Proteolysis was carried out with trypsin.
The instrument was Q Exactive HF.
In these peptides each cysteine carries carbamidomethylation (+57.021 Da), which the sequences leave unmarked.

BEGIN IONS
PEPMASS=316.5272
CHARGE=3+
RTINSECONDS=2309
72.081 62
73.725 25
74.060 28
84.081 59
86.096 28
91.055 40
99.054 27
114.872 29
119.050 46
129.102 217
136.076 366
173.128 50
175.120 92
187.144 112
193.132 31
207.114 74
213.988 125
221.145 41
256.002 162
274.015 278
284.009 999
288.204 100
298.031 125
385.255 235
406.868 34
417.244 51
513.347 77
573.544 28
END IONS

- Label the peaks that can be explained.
  y1 = 175.120, y2 = 288.204, y3 = 385.255, y3^2 = 193.132, y4 = 513.347, a2 = 207.114, imm V = 72.081, imm T = 74.060, imm K-NH3 = 84.081, imm L/I = 86.096, imm Y = 136.076

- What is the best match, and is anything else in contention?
  YATVKPIR (high)